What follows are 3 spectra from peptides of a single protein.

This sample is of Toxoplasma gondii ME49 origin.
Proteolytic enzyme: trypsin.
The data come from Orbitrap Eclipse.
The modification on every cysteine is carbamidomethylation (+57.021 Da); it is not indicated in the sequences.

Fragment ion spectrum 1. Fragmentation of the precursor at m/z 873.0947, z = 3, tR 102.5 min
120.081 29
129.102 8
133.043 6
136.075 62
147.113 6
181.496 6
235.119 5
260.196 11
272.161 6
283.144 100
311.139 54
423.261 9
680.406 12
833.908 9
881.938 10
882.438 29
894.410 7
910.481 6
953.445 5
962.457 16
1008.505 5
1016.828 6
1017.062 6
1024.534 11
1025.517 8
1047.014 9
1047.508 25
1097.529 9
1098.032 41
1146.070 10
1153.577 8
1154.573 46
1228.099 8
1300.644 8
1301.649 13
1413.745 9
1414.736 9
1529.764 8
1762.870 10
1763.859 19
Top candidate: YFLTGLCPHDLFENTESGLYIK (firm, 99%)
Annotated peaks: a2 = 283.14; imm(Y) = 136.08; b2 = 311.14; imm(F) = 120.08; y15 isotope = 1763.86; y11 isotope = 1301.65; y2 = 260.20; y9 = 1024.53; y15 = 1762.87; y15(2+) = 881.94; y3 = 423.26; y19(2+) = 1097.53; y18(2+) = 1047.01; y11 = 1300.64; y10 = 1153.58; y1-H2O = 129.10; int LTG = 272.16; y1 = 147.11; imm(C(cam)) = 133.04; y16-NH3(2+) = 953.45; int PH = 235.12

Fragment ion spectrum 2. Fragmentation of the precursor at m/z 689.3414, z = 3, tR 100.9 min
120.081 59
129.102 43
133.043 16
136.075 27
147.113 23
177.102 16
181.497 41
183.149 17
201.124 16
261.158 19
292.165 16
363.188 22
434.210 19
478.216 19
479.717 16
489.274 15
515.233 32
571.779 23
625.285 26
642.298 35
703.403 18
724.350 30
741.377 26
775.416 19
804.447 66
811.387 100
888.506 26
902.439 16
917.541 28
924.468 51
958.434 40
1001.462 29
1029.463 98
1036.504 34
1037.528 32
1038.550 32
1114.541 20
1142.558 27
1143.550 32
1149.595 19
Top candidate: LRPCDVCGALLSVFDTDK (firm, 99%)
Annotated peaks: y7 = 811.39; b9 = 1029.46; imm(F) = 120.08; y8 = 924.47; y1-H2O = 129.10; b8 = 958.43; b5 = 642.30; b9(2+) = 515.23; y6 = 724.35; a9 = 1001.46; b10 = 1142.56; y5 = 625.29; b6 = 741.38; y1 = 147.11; b10(2+) = 571.78; y3 = 363.19; y4 = 478.22; int LS = 201.12; imm(C(cam)) = 133.04; b8(2+) = 479.72

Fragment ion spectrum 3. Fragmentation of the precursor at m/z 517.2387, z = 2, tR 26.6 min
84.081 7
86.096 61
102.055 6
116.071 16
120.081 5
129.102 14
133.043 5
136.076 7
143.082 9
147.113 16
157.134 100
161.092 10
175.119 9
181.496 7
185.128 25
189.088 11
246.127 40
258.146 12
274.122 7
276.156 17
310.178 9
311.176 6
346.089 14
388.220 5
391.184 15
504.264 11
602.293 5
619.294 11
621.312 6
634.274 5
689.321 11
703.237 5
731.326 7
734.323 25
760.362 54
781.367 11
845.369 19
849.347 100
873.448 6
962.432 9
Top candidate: ALDDDIDEK (firm, 99%)
Annotated peaks: y7 = 849.35; a2 = 157.13; imm(L/I) = 86.10; b2 = 185.13; y6 = 734.32; y2 = 276.16; y1 = 147.11; y3 = 391.18; y1-H2O = 129.10; int DDD = 346.09; y2-H2O = 258.15; y5 = 619.29; y4 = 504.26; y8 = 962.43; imm(K-NH3) = 84.08; imm(E) = 102.06

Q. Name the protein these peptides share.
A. U1 snRNP-associated protein Usp106, putative (TGME49_262960, A0A125YN00).

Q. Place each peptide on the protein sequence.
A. YFLTGLCPHDLFENTESGLYIK (30-51), ALDDDIDEK (130-138), LRPCDVCGALLSVFDTDK (183-200).

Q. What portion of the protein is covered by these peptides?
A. Residues covered: 49; residues in the protein: 394; coverage: 12%.